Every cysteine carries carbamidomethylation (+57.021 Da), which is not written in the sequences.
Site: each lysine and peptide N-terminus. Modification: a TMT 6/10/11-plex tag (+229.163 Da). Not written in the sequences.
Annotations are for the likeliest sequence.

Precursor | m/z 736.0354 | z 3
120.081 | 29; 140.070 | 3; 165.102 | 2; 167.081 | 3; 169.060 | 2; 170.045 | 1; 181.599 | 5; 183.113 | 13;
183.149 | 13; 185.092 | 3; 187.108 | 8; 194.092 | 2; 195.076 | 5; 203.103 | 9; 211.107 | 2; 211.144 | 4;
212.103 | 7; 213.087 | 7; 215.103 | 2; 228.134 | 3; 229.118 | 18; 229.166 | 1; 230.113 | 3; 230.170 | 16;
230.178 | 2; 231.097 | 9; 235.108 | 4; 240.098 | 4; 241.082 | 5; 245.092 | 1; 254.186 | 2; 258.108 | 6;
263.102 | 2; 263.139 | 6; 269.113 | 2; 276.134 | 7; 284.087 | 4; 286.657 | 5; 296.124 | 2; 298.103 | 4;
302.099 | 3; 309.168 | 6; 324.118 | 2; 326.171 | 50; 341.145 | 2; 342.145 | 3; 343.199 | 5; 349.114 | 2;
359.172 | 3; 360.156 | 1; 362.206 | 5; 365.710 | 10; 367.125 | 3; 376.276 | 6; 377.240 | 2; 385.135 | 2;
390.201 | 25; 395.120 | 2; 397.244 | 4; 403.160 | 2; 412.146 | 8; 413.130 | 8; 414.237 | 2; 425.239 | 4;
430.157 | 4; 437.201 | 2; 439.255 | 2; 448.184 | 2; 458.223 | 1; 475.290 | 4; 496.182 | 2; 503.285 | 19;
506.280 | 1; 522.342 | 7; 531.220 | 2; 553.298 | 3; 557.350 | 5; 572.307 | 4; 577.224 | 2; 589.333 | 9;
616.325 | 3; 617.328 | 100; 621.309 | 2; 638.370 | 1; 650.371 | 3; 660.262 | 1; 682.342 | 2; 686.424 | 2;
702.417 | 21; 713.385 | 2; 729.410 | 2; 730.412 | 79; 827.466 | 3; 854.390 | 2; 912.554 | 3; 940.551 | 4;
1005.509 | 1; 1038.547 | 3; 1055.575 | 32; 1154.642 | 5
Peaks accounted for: b1 +C (390.20), b2 +L (503.29), b3 +N (617.33), b4 +L (730.41), b5 +P (827.47), b6 +L (940.55), b7 +D (1055.58), b8 +V (1154.64), y2-H2O (229.12), y4-H2O (458.22), b4-NH3 (713.39), b7-NH3 (1038.55), a1 (362.21), a2 (475.29), a3 (589.33), a4 (702.42), a6 (912.55), LP-CO internal (183.15), DV-CO internal (187.11), TE-CO internal (203.10), LP internal (211.14), QT-H2O internal (212.10), TE-H2O internal (213.09), DV internal (215.10), LN internal (228.13), QT internal (230.11), TE internal (231.10), DF-CO internal (235.11), QE-H2O internal (240.10), QE internal (258.11), DF internal (263.10), FQ internal (276.13), EGD-H2O internal (284.09), EGD internal (302.10), PLD internal (326.17), PLDV internal (425.24), QEGD internal (430.16), LPLD internal (439.26), GDFQ internal (448.18), PLDVQ internal (553.30), PLDVQE internal (682.34), imm(F) (120.08), tag ion (230.17)
What it could be:
1. CLNLPLDVQEGDFQTEV: 0.99
Mods: only the fixed ones
Formula: C93[13C]4H153N22[15N]O33S
Calculated monoisotopic mass: 2205.0826 Da
Neutral mass: 2205.084 Da
Order not shown by the fragments: Q9-V17

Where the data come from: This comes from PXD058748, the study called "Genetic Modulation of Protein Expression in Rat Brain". Sample from Rattus norvegicus. Digestion enzyme: trypsin. Fragmentation: HCD; instrument: Orbitrap Fusion.